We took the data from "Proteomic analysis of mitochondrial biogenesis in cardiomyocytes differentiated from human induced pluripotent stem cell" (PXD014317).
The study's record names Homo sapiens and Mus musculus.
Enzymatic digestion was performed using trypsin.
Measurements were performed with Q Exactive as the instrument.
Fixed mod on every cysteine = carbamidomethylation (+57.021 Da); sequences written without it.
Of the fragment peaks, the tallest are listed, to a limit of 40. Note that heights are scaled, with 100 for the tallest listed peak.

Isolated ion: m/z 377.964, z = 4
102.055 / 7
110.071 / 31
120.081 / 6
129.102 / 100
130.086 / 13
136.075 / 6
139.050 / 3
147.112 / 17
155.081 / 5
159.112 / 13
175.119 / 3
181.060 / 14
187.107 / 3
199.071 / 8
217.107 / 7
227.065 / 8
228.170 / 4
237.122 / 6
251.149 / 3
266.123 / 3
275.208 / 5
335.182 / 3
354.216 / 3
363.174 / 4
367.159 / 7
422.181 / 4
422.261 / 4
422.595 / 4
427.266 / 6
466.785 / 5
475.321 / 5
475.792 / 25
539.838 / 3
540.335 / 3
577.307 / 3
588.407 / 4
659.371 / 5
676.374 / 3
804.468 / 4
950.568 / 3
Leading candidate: EDSVKPGAHLTVKK
Probability: 99%
Molecular formula: C66H113N19O21 | Calculated monoisotopic mass: 1507.8358 Da | Intensity explained: 77% | Cleavages seen: 8 of 13 | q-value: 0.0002 | Order not shown by the fragments: E1-D2, S3-V4, G7-H9, T11-V12
Fragment ions: a1 102.055, imm H 110.071, y1-H2O 129.102, y1-NH3 130.086, y1 147.112, int. PG 155.081, y4^3 159.112, int. SV 187.107, b2-H2O 227.065, int. VK 228.170, int. HL 251.149, int. GAH 266.123, y2 275.208, int. PGAH 363.174, y12^3 422.261, y12^3 M+1 422.595, y8^2 427.266, y9-H2O^2 466.785, y4 475.321, y9^2 475.792, y10^2 539.838, y10^2 M+1 540.335, int. PGAHLT 577.307, y5 588.407, y9 950.568